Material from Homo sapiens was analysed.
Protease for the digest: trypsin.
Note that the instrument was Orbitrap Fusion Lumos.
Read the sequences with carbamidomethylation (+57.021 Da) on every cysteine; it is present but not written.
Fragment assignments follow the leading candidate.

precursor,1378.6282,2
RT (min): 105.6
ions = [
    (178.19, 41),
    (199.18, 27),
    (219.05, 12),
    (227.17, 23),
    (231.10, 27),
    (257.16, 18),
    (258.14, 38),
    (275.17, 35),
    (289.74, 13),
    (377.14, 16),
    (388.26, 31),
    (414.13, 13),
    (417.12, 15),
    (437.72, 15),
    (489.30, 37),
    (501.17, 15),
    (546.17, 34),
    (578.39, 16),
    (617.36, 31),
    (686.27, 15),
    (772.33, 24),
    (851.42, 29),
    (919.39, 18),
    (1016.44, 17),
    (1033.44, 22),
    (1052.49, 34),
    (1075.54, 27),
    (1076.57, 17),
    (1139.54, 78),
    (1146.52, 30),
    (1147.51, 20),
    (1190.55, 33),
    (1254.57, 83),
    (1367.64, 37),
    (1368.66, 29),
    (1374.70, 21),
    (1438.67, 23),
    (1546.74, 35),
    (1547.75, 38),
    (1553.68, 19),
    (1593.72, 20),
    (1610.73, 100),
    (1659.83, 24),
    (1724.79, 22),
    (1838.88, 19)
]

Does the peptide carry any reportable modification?
Yes. Present: oxidation on M20.

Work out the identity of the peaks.
* 275.17 = y2
* 388.26 = y3
* 489.30 = y4
* 617.36 = y5
* 851.42 = y7
* 1052.49 = y9
* 1139.54 = y10
* 1254.57 = y11
* 1367.64 = y12
* 1438.67 = y13
* 1553.68 = y14
* 1610.73 = y15
* 227.17 = b2
* 772.33 = b7
* 919.39 = b8
* 1033.44 = b9
* 1146.52 = b10
* 257.16 = y2-H2O
* 258.14 = y2-NH3
* 1593.72 = y15-NH3
* 1016.44 = b9-NH3
* 199.18 = a2
* 377.14 = int DFN
* 417.12 = int DGED

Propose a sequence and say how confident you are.
* LLEDGEDFNLGDALDSSNSM[Oxidation]QTIQK - very strong, 99%

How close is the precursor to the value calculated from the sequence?
The calculated m/z is 1378.6320, so the error is -2.8 ppm.

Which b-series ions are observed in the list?
b2, b7, b8, b9 and b10.

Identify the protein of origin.
Keratin, type I cytoskeletal 18 (KRT18, P05783), residues 383 to 407.